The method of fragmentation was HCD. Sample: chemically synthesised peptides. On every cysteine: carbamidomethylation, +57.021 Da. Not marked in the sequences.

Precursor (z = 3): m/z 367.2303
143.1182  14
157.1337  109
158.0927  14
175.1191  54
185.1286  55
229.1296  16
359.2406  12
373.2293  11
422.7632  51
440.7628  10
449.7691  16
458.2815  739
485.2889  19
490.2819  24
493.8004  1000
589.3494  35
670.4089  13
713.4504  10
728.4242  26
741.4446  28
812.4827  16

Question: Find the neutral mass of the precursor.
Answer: That works out to 1098.669 Da: (m/z − 1.00728) × 3.

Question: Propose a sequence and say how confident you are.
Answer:
  LAAVRVMIAR (prob. 99%)

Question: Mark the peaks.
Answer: 157.1337: a2; 158.0927: y1-NH3; 175.1191: y1; 185.1286: b2; 229.1296: y2-NH3; 359.2406: y3; 373.2293: y6 2+; 422.7632: y7 2+; 449.7691: y8-NH3 2+; 458.2815: y8 2+; 485.2889: y9-NH3 2+; 490.2819: y4; 493.8004: y9 2+; 589.3494: y5; 713.4504: a7; 728.4242: y6-NH3; 741.4446: b7

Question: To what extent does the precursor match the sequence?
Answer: Error in ppm: -0.5 (calculated m/z 367.2305).

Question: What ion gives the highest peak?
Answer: That's y9 2+ at m/z 493.8004, in other words the last 9 residues (AAVRVMIAR), charge 2+.

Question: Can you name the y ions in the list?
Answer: y1, y3, y4, y5, y6, y7, y8 and y9.

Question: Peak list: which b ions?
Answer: b2 and b7.